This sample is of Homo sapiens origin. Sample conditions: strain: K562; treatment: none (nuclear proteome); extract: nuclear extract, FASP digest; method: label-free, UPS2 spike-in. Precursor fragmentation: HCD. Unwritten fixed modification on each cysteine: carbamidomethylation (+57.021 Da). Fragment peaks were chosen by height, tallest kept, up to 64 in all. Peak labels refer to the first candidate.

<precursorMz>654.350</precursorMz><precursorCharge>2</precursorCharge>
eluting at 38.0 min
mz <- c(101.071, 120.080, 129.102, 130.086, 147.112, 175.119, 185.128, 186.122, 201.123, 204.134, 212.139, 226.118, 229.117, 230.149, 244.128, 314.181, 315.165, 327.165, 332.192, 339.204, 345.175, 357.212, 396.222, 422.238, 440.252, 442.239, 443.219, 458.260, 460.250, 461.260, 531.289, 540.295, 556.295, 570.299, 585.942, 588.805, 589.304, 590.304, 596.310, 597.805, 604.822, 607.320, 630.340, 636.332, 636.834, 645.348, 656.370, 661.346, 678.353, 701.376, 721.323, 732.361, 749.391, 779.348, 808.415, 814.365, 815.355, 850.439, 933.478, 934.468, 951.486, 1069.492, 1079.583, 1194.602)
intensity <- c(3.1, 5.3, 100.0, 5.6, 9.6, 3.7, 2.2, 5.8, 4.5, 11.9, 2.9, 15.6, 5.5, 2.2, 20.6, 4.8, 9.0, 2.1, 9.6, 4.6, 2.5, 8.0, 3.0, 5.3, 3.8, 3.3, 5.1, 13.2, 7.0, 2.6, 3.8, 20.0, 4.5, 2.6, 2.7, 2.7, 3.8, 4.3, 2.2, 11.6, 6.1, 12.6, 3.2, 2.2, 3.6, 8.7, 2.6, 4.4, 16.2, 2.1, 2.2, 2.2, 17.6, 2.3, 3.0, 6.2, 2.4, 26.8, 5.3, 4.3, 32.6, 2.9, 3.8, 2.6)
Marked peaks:
101.071	Q immonium
120.080	F immonium
129.102	y1-H2O
130.086	y1-NH3
147.112	y1
186.122	y2-H2O
201.123	a2
204.134	y2
212.139	int. KT-H2O
229.117	b2
230.149	int. KT
244.128	int. DK
314.181	y3-H2O
315.165	y3-NH3
327.165	int. DKT-H2O
332.192	y3
339.204	b3-H2O
345.175	int. DKT
357.212	b3
440.252	b4-H2O
442.239	y4-H2O
443.219	y4-NH3
458.260	b4
460.250	y4
531.289	y10-H2O++
540.295	y10++
588.805	y11-H2O++
589.304	y11-H2O++ M+1
597.805	y11++
607.320	y5
630.340	b6
645.348	p-H2O++
678.353	y6
701.376	b7
732.361	y7-NH3
749.391	y7
850.439	y8
933.478	y9-H2O
934.468	y9-NH3
951.486	y9
1079.583	y10
1194.602	y11
Match: IDKTTAAFQQGK - near certain, 99%
Molecular formula: C57H94N16O19
Calculated mass: 1306.6881 Da
Explained intensity: 83%
Cleavages seen: 11 of 11
Protein: U1 small nuclear ribonucleoprotein C (SNRPC, P09234)
Position in protein: 50-61
Protein's organism: Homo sapiens
Measured neutral mass: 1306.685 Da
Order not shown by the fragments: none